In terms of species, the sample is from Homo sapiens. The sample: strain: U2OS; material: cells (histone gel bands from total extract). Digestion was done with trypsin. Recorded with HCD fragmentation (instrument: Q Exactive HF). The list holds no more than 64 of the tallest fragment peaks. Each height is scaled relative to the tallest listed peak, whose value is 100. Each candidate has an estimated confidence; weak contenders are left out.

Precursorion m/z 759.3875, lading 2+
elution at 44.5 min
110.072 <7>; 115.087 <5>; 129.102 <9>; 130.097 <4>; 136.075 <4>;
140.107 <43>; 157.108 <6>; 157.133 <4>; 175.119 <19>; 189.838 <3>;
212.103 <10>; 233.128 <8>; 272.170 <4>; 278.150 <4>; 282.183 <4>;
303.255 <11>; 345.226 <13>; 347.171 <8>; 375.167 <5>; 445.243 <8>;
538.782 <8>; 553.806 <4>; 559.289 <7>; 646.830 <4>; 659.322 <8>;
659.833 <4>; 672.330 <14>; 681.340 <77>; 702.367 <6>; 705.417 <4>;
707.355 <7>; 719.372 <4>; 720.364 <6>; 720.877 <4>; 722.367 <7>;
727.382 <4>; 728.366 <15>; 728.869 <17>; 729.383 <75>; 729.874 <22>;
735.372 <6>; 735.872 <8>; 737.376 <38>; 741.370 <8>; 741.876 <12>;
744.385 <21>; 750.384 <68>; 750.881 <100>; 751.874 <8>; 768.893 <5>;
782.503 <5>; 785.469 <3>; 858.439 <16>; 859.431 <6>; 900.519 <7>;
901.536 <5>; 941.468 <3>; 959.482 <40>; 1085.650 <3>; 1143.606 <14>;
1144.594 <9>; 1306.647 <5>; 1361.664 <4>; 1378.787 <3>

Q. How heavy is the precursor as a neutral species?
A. The neutral mass is 1516.760 Da, from (m/z − 1.00728) × 2.

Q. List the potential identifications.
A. GGPYK(prop)TEPATDLGR (strong, 90%)

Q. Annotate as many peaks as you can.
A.
136.075: imm Y
157.108: y(1)-H2O
175.119: y(1)
212.103: b(3)
345.226: y(3)
347.171: a(4)
375.167: b(4)
445.243: internal PYK(prop)
559.289: b(5)
672.330: b(13)++
702.367: y(12)++
722.367: y(13)-NH3++
729.383: y(7)
750.384: parent-H2O++
750.881: parent-NH3++
858.439: y(8)
941.468: y(9)-H2O
959.482: y(9)
1143.606: y(10)

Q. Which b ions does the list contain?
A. b3, b4, b5 and b13.

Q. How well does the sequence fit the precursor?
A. Computed m/z 759.3834, giving +5.4 ppm error.

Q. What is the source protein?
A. Lanosterol synthase (LSS, P48449), residues 11 to 24.

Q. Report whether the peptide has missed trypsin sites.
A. None were missed.